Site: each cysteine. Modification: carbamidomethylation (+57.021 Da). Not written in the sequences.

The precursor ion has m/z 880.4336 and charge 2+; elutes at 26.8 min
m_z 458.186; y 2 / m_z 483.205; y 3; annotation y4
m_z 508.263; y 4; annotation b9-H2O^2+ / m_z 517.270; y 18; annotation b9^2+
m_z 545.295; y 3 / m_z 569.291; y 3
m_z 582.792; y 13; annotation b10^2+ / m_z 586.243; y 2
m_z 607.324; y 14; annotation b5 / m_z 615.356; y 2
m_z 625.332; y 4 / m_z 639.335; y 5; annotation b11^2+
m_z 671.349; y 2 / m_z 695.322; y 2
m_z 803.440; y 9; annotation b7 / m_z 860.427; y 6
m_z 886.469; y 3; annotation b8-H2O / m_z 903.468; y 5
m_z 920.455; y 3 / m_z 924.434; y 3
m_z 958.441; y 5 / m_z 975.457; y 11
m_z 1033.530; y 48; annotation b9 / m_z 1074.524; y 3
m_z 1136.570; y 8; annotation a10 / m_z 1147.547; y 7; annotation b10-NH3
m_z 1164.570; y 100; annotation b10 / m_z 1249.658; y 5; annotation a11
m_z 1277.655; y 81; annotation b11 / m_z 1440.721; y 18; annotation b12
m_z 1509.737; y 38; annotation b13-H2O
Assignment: IQVEHPVTEMIYSVD
Estimated probability: 0.90
Lower-ranked matches: none
Calculated monoisotopic mass: 1758.8498 Da
Matched intensity: 87%
Bond coverage: 6 of 14
Specificity: one end was not made by the enzyme

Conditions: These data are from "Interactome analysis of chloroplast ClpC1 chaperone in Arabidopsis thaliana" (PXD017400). Sample source (organism): Arabidopsis thaliana. Conditions of this sample: material: rosette leaf, StrepTactin affinity eluate. The digesting enzyme was trypsin. The mass spectrometer used for acquisition was Q Exactive.